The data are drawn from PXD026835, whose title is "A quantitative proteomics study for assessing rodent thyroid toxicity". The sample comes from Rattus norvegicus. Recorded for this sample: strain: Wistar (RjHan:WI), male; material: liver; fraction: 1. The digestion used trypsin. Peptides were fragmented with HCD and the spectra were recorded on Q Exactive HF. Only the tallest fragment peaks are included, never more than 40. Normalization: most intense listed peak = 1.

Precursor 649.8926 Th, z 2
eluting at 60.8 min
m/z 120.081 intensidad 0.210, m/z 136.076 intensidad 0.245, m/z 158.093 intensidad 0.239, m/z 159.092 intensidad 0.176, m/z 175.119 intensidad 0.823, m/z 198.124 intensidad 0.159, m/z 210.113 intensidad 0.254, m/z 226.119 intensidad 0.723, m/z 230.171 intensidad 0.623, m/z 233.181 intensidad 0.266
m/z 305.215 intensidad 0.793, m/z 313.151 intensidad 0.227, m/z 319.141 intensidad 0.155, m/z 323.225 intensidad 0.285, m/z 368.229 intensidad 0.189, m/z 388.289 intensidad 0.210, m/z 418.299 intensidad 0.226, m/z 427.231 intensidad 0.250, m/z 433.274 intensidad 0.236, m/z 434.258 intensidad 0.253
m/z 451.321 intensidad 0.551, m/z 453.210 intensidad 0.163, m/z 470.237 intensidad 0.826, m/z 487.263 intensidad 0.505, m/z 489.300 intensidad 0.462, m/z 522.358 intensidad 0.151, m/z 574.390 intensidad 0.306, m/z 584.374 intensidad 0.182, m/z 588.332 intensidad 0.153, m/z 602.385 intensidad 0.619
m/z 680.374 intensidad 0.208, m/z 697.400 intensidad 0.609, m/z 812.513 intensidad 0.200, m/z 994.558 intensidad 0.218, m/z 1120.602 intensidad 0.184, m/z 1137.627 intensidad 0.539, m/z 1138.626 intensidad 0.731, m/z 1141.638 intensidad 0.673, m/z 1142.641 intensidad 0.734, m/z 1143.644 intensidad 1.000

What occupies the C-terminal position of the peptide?
Residue: arginine (R).

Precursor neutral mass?
1297.771 Da, found by subtracting 1.00728 from the m/z and multiplying the difference by 2.

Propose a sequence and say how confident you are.
- [+304.2071]-PSLPLPQSR [near certain, 99%]

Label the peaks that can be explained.
* 158.093 = y1-NH3
* 175.119 = y1
* 305.215 = intact tag
* 313.151 = int. PQS
* 470.237 = y4-NH3
* 487.263 = y4
* 489.300 = b2
* 574.390 = a3
* 584.374 = b3-H2O
* 602.385 = b3
* 680.374 = y6-NH3
* 697.400 = y6

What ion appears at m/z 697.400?
You are looking at y6 at m/z 697.400, which corresponds to the last 6 residues (PLPQSR), charge 1+.